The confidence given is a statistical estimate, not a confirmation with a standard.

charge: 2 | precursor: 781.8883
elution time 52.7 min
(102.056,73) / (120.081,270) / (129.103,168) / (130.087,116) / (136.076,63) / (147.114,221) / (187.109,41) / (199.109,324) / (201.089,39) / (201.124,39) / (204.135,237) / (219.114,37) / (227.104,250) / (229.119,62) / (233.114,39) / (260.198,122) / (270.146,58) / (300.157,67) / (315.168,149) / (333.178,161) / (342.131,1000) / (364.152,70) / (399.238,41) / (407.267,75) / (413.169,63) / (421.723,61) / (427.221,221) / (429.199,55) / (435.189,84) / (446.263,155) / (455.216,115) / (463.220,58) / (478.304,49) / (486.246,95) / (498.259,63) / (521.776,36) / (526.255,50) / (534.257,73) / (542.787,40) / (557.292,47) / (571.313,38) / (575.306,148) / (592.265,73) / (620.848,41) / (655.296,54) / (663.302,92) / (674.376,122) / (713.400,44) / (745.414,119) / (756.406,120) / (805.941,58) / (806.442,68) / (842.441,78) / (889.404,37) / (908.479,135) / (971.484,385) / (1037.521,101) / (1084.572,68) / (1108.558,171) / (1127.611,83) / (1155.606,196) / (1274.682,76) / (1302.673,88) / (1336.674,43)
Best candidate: PEDIAEYAVEIEGK 99%
Modifications: none; Formula: C69H107N15O26; Calculated mass: 1561.7512 Da; Precursor error: +7.0 ppm; Bonds covered: 12 of 13; Taxon: Homo sapiens; Precursor neutral mass: 1561.762 Da
Ion assignments: y(1) = 147.11 | y(2) = 204.14 | y(3) = 333.18 | y(4) = 446.26 | y(5) = 575.31 | y(6) = 674.38 | y(7) = 745.41 | y(8) = 908.48 | y(9) = 1037.52 | y(10) = 1108.56 | y(12) = 1336.67 | b(2) = 227.10 | b(3) = 342.13 | b(4) = 455.22 | b(5) = 526.26 | b(6) = 655.30 | b(8) = 889.40 | y(1)-H2O = 129.10 | y(1)-NH3 = 130.09 | y(2)-NH3 = 187.11 | y(3)-H2O = 315.17 | y(5)-H2O = 557.29 | a(2) = 199.11 | a(4) = 427.22 | a(5) = 498.26 | int AE = 201.09 | int DI-CO = 201.12 | int DI = 229.12 | int DIA = 300.16 | int AEY = 364.15 | int EDIA = 429.20 | int AEYA = 435.19 | int EYAV = 463.22 | Imm-E = 102.06 | Imm-Y = 136.08

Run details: This sample is of Homo sapiens origin. Experimental condition: clinical group: histologically normal; time: adult; material: heart; extract: basic reversed-phase peptide fractionation; method: basic reversed-phase fractionation, LTQ Orbitrap Velos; fraction: 26. The spectra were recorded with HCD fragmentation.